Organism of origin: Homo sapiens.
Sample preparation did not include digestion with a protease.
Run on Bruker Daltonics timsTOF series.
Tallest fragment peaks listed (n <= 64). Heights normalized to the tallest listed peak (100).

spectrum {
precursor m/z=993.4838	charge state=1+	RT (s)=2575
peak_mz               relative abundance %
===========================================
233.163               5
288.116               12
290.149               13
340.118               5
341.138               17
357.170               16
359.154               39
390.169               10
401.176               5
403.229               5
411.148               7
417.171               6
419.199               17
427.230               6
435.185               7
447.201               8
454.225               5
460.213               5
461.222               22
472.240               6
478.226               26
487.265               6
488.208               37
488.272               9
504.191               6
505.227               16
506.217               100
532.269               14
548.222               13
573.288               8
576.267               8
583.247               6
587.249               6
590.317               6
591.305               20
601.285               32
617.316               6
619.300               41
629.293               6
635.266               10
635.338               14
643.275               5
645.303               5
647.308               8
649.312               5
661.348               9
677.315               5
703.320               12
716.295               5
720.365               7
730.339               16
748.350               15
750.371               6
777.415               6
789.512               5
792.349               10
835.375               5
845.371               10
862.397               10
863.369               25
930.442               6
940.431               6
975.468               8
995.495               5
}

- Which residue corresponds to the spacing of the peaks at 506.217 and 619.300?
  The spacing comes out at 113.083. That corresponds to leucine or isoleucine (L/I), residue mass 113.084.

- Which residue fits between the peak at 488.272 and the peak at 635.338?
  The gap equals 147.066 and corresponds to phenylalanine (F), which has a residue mass of 147.068.

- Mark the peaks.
  * 288.12 = b3+
* 290.15 = int AAF
* 341.14 = b4-H2O+
* 357.17 = y3-H2O+
* 359.15 = b4+
* 403.23 = int AAFI
* 478.23 = a5+
* 488.21 = b5-H2O+
* 488.27 = y4+
* 506.22 = b5+
* 591.31 = a6+
* 601.29 = b6-H2O+
* 617.32 = y5-H2O+
* 619.30 = b6+
* 635.34 = y5+
* 730.34 = b7-H2O+
* 748.35 = b7+
* 777.42 = y7+
* 845.37 = b8-NH3+
* 862.40 = b8+
* 975.47 = precursor-H2O+

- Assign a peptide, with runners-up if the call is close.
  * SEAAFIENL (99%)

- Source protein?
  Unconventional myosin-Ic (MYO1C, O00159), residues 59 to 67.

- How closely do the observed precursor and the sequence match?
  The theoretical value, m/z 993.4888, yields a relative error of -5.0 ppm.